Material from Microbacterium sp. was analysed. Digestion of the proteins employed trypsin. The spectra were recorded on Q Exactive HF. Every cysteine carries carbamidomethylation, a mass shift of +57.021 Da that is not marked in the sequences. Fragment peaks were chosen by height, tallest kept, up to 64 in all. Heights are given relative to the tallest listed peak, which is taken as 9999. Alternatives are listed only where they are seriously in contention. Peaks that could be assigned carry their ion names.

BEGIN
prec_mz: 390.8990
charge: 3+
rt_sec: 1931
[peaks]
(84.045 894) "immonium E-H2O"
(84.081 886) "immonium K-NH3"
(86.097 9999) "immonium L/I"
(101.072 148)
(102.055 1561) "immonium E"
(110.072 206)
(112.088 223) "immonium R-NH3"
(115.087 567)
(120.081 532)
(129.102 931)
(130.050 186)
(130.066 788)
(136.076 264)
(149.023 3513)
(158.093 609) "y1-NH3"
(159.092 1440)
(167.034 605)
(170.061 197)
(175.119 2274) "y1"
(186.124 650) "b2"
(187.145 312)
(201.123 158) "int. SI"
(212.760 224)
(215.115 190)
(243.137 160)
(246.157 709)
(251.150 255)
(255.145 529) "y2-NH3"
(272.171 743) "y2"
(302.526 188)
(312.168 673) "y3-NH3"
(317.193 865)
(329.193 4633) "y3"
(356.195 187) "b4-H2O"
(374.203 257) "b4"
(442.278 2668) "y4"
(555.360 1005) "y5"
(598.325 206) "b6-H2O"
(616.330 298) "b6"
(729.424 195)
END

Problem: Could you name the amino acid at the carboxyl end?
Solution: R (arginine).

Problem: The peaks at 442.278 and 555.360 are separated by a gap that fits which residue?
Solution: Between the peaks lies a gap of 113.082, matching leucine or isoleucine (L/I), for which the residue mass is 113.084.

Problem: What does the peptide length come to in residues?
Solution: Peptide length = 11 residues.

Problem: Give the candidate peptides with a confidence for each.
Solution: {"GKTSIELLGPR": "very high"}

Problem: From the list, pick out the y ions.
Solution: y1, y2, y3, y4 and y5.

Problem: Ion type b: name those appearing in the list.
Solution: b2, b4 and b6.

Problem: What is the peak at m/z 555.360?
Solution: m/z 555.360 is y5: the last 5 residues (LLGPR), charge 1+.

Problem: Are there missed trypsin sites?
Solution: The peptide has 1, after K2.